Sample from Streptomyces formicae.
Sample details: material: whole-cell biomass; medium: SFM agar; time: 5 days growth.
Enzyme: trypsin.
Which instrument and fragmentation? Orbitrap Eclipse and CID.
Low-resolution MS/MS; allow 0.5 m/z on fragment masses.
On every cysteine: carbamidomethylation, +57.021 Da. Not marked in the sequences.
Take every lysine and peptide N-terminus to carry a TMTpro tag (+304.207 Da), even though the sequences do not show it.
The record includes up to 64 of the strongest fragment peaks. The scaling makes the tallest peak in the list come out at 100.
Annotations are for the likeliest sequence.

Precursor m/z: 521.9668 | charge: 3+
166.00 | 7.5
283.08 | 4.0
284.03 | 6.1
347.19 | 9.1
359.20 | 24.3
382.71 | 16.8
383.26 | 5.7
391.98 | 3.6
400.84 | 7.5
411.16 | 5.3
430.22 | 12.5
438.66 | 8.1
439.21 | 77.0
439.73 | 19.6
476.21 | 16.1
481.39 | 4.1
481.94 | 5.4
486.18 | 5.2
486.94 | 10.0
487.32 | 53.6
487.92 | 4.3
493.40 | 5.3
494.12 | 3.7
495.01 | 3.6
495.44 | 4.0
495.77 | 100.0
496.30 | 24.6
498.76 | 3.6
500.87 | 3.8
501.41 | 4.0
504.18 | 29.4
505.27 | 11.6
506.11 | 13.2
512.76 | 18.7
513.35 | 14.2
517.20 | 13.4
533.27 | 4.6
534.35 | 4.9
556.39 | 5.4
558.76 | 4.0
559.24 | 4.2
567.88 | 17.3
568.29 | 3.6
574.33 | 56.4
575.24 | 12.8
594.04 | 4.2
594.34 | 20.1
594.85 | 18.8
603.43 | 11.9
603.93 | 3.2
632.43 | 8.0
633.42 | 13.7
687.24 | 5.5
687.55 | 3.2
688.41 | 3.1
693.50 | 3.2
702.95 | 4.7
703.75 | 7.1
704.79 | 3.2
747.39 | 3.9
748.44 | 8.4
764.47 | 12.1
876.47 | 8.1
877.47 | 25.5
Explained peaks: b7++ 495.77; b6++ 439.21; y6+ 574.33; b6+ 877.47; y3+ 359.20; a3+ or b10-H2O++ 594.34; y12++ 594.85; b9++ 567.88; b5++ 382.71; y5+ 517.20; y6+ isotope 575.24; y4+ 430.22; b5+ 764.47; b10++ 603.43; b7-H2O++ 486.94; b4++ 347.19; y8++ 400.84; b4+ 693.50
Best hit: AM[Oxidation]VAALLGSAPSR, probability 0.99
Mods: oxidation on M2
Precursor mass error: +0.7 ppm
Share of listed intensity explained: 53%
Cleavages seen: 8 of 12
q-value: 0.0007
Protein match: UDP-N-acetylglucosamine 1-carboxyvinyltransferase (murA, A0A291Q9L6)
Location: 32-44
Protein's organism: Streptomyces formicae
Order not shown by the fragments: M2-A4, P11-R13